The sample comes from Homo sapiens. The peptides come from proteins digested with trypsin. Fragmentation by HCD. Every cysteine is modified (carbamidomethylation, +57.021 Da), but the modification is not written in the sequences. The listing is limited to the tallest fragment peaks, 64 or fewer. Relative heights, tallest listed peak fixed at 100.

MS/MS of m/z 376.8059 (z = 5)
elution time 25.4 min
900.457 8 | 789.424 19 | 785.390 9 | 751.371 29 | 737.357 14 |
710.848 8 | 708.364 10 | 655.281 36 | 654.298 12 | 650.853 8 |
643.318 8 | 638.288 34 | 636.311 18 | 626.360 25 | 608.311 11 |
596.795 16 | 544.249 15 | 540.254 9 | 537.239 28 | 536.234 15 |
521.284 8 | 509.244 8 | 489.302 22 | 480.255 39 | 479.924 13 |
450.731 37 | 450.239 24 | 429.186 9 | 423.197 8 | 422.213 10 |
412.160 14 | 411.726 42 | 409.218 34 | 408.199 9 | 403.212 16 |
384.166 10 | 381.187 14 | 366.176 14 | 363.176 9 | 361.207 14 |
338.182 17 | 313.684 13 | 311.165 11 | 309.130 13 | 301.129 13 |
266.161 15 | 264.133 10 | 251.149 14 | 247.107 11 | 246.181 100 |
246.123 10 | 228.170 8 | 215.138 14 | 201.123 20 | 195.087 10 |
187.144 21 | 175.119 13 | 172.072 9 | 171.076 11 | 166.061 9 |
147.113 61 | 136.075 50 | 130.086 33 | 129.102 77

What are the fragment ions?
mz,ion
147.113,y1
246.181,y2
361.207,y3
489.302,y4
626.360,y5
313.684,y5²⁺
789.424,y6
650.853,y11²⁺
479.924,y12³⁺
215.138,b2
751.371,b7
129.102,y1-H2O
130.086,y1-NH3
228.170,y2-H2O
900.457,y7-NH3
450.239,y7-H2O²⁺
450.731,y7-NH3²⁺
187.144,a2
309.130,internal HGN
366.176,internal DIH
381.187,internal HKD
408.199,internal HGNV
422.213,internal IHGN
423.197,internal DIHG
429.186,internal QYH
480.255,internal HKDV
544.249,internal YHKD
136.075,Y immonium

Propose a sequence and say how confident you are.
1. LTDIHGNVLQYHKDVK, probability 0.99

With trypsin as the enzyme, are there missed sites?
1, on the C-terminal side of K13.

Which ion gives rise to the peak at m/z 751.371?
That peak, m/z 751.371, is b7: the first 7 residues (LTDIHGN), charge 1+.

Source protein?
3'(2'),5'-bisphosphate nucleotidase 1 (BPNT1, O95861), residues 262 to 277.